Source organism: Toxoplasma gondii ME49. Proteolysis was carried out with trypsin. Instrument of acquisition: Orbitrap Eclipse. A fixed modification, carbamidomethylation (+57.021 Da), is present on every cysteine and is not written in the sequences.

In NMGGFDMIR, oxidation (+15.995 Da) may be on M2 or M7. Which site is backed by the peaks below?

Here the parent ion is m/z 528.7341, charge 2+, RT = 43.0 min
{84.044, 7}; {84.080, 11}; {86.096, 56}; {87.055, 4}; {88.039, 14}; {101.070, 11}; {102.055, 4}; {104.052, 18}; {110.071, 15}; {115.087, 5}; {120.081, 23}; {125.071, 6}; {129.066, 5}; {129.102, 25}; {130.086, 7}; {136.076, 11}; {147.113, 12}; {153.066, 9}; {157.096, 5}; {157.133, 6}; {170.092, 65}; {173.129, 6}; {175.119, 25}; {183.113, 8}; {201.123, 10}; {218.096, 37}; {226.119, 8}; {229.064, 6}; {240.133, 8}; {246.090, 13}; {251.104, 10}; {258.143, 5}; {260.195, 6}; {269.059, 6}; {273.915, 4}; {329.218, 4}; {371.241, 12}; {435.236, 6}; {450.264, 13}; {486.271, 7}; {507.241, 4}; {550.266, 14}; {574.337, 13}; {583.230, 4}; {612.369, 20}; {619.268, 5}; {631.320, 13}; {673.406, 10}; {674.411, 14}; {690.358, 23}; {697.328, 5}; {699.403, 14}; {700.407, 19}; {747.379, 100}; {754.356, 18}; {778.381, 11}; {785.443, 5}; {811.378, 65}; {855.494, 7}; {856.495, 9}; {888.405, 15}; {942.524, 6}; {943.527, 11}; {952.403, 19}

A modification at M7 accounts for y4 at 550.266, y6 at 754.356 and y7 at 811.378, whereas one at M2 does not. Position of the modification: M7. Written out: NMGGFDM[Oxidation]IR.

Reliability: 0.99
Fragment ions: 86.096 (imm. L/I) | 87.055 (a1) | 88.039 (imm. D) | 104.052 (imm. M) | 120.081 (imm. F) | 175.119 (y1) | 218.096 (a2) | 229.064 (b2-17) | 246.090 (b2) | 371.241 (y3-64) | 435.236 (y3) | 550.266 (y4) | 690.358 (y6-64) | 697.328 (y5) | 747.379 (y7-64) | 754.356 (y6) | 811.378 (y7)